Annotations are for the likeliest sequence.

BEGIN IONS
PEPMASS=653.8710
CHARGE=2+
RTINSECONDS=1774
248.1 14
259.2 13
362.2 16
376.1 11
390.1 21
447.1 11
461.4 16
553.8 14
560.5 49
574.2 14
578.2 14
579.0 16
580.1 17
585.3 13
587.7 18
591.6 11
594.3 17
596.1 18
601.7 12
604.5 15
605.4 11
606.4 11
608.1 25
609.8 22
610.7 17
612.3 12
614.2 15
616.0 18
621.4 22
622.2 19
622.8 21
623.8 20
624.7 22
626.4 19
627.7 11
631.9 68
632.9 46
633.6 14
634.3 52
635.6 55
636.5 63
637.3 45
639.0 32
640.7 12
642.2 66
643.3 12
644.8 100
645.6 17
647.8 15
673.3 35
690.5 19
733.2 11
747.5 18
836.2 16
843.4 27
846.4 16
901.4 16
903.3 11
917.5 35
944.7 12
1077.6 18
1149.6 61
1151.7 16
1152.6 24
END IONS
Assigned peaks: 634.3: y(5)+; 747.5: y(6)+ +I; 846.4: y(7)+ +V; 917.5: y(8)+ +A; 390.1: b(1)+ +(tmt)-C(cam); 461.4: b(2)+ +A; 560.5: b(3)+ +V; 673.3: b(4)+ +I; 843.4: b(5)+ +K(ac); 944.7: b(6)+ +T; 259.2: y(2)-NH3+; 447.1: y(4)-NH3+; 362.2: a(1)+; 644.8: parent-H2O++
Candidates:
1. (tmt)-C(cam)AVIK(ac)TSTR, 99%
Matched intensity: 28% | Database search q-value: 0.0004 | Protein: 26S proteasome regulatory subunit 6A (PSMC3, P17980) | Species: Homo sapiens | Precursor neutral mass: 1305.727 Da | Stretches of unproven order: S7-R9

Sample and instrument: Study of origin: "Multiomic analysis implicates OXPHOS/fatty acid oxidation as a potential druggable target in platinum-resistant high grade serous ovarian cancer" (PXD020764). This one is from Homo sapiens. Recorded for this sample: material: cells; health: high grade serous ovarian cancer; extract: acetyl-lysine peptide enrichment (acetylome); multiplexed conditions: cell line pairs (platinum-sensitive and resistant), carboplatin 8 h, 24 h or vehicle, plus bridge channel. Proteins were digested with trypsin. Acquisition: CID on Orbitrap Fusion. MS2 resolution: low (0.5 m/z tolerance).